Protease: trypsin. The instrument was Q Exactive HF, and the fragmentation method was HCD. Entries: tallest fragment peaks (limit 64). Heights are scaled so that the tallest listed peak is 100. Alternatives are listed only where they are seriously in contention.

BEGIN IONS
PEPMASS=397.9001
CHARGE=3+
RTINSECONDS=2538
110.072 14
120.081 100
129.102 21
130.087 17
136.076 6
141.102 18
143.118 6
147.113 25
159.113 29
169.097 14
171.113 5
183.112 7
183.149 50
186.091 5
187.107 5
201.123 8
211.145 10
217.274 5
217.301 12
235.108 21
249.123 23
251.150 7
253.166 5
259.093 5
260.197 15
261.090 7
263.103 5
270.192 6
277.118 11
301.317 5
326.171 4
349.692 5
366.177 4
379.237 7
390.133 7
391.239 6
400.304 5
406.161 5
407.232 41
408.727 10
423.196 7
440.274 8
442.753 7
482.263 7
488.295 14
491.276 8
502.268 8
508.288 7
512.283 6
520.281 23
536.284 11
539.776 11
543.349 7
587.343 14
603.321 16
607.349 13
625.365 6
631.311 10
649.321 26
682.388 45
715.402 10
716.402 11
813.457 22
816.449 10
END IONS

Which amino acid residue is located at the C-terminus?
Lysine, K.

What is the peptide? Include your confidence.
{"PLPAPLDGQRK": "99%"}

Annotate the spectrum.
147.113 [y(1)]; 488.295 [y(4)]; 603.321 [y(5)]; 716.402 [y(6)]; 813.457 [y(7)]; 407.232 [y(7)++]; 442.753 [y(8)++]; 491.276 [y(9)++]; 211.145 [b(2)]; 379.237 [b(4)]; 129.102 [y(1)-H2O]; 130.087 [y(1)-NH3]; 183.149 [a(2)]; 326.171 [int(PLD)]

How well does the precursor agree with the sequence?
Taking 397.8997 as the calculated m/z, the error equals +1.1 ppm.